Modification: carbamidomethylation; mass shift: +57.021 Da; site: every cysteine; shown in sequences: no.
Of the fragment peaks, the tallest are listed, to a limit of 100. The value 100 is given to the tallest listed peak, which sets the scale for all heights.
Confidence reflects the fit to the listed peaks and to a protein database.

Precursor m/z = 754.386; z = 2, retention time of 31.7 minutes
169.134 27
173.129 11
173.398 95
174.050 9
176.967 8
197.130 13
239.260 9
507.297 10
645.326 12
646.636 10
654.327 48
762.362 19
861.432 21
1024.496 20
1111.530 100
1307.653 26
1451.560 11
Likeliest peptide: SIPVSYVEEETVR
Probability correct: 90%
Other contenders: nothing close
Elemental formula: C66H106N16O24; Calculated mass: 1506.7566 Da; Cleavages seen: 5 of 12; Source protein: Transcription-repair-coupling factor (mfd, A0A0D8FXS6); Protein positions: 989-1001; Protein's organism: Ferrimicrobium acidiphilum; Peptide ends: one end was not made by the enzyme; Residues the ladder does not order: S1-I2, P3-V4, E8-R13
Annotated peaks:
| m/z | ion |
|---|---|
| 762.362 | y6 |
| 861.432 | y7 |
| 1024.496 | y8 |
| 1111.530 | y9 |
| 1307.653 | y11 |
| 654.327 | y11 2+ |
| 645.326 | y11-H2O 2+ |
| 173.129 | a2 |
| 169.134 | int PV-CO |
| 197.130 | int PV |

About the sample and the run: Source organism: Ferrimicrobium acidiphilum DSM 19497. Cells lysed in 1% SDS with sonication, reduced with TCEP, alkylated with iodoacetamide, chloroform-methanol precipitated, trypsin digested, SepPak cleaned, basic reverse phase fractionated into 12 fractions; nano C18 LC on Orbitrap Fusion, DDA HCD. Experimental condition: run type: fraction series; strain: DSM 19497; material: cells; fraction: basic reverse phase fraction 05. Digestion protease: trypsin. Instrument = Orbitrap Fusion; fragmentation = HCD.